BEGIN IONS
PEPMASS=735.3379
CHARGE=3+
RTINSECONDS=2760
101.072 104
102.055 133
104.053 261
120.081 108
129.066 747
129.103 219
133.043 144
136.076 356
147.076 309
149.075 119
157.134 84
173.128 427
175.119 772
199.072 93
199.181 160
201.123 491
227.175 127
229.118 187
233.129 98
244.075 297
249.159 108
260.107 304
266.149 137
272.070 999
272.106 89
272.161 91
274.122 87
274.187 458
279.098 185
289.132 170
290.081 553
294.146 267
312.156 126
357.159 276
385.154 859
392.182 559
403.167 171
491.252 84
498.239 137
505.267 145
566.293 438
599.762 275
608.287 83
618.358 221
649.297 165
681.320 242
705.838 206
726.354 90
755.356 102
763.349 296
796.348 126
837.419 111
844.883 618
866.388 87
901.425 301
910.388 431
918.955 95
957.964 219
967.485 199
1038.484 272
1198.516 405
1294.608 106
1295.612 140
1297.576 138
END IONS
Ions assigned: y1 at 175.119, y2 at 274.187, y4 at 566.293, y5 at 681.320, y6 at 796.348, y7 at 910.388, y8 at 1038.484, y9 at 1198.516, y9++ at 599.762, y10 at 1297.576, y10++ at 649.297, y11++ at 705.838, y12++ at 763.349, y13++ at 844.883, y14++ at 901.425, y15++ at 957.964, b2 at 290.081, b3 at 403.167, b10 at 1294.608, b2-H2O at 272.070, b3-H2O at 385.154, b4-H2O at 498.239, a1 at 102.055, int(LL-CO) at 199.181, int(DL-CO) at 201.123, int(LL) at 227.175, int(DL) at 229.118, int(VC[Carbamidomethyl]) at 260.107, int(C[Carbamidomethyl]L) at 274.122, int(YD) at 279.098, int(C[Carbamidomethyl]K) at 289.132, int(LYD) at 392.182, int(YDLV) at 491.252, int(LLYD) at 505.267, imm. C(cam) at 133.043, imm. Y at 136.076, b10 M+1 at 1295.612
Best match: EC[Carbamidomethyl]LLYDLVC[Carbamidomethyl]KNDDYEVR (confidence 99%)
Monoisotopic mass: 2202.9926 Da; Cleavages seen: 14 of 16; Order not shown by the fragments: E1-C2, Y14-E15

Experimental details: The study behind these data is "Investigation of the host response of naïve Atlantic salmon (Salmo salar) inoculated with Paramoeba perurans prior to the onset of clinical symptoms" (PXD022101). In terms of species, the sample is from Salmo salar. The sample: material: blood serum. The proteins underwent trypsin digestion. Fragmentation by HCD; spectra measured on Q Exactive.